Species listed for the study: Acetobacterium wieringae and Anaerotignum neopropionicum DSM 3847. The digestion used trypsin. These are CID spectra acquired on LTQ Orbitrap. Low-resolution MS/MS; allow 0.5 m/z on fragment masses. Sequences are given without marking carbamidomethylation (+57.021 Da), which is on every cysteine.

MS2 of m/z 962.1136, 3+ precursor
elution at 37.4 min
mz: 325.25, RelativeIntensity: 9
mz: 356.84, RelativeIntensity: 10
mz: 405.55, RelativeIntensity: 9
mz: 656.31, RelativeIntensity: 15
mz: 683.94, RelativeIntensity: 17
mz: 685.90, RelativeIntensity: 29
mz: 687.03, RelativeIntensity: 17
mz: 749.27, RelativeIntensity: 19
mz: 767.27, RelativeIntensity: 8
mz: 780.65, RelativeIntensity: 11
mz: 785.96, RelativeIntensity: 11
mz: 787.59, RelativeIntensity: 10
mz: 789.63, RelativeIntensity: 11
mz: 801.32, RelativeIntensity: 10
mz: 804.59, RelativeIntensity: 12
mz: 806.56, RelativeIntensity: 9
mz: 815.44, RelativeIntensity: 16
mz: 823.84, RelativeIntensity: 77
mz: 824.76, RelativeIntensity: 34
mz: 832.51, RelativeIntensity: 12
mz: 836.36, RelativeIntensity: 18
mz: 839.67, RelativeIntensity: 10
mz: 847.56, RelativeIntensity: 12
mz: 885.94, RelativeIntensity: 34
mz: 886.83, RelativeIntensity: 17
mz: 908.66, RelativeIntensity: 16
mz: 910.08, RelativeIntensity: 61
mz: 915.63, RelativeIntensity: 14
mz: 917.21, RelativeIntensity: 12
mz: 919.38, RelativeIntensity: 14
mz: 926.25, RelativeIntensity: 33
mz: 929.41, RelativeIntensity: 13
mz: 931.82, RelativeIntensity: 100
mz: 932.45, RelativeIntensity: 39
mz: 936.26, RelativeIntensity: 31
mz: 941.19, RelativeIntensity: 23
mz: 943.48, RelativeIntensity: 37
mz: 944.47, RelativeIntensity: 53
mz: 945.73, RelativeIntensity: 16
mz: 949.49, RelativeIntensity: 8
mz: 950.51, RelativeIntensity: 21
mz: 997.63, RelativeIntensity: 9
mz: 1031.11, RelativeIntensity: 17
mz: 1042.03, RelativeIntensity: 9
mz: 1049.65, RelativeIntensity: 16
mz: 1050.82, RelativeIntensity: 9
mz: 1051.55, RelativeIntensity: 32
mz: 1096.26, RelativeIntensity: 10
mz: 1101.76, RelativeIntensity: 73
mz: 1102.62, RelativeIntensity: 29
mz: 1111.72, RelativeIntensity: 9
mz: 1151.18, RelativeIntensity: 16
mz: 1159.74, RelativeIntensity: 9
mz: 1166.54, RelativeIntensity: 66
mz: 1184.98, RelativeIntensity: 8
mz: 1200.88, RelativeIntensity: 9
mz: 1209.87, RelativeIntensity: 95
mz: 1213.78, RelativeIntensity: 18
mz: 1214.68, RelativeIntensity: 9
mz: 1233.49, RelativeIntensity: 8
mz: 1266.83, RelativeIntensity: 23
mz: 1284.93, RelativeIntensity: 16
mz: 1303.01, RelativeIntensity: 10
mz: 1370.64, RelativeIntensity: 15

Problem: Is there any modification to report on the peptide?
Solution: Yes (oxidation on M23).

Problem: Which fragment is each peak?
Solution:
m/z 1233.49: y12
m/z 1370.64: y13 +H
m/z 685.90: y13++
m/z 785.96: y15++ +SI
m/z 836.36: y16++ +T
m/z 885.94: y17++ +V
m/z 1101.76: y21++
m/z 1166.54: y22++ +E
m/z 1209.87: y23++ +S
m/z 944.47: b8
m/z 1213.78: b11 +AVV
m/z 919.38: b17++
m/z 847.56: y8-NH3
m/z 767.27: b7-NH3
m/z 910.08: b17-H2O++
m/z 749.27: y7 or b14-H2O++
m/z 1214.68: b11 13C

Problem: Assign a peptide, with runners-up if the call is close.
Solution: FGFDSETCAVVTSIHGQSPDIAM[Oxidation]GVDK [99%]

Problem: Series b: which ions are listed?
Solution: b8, b11 and b17.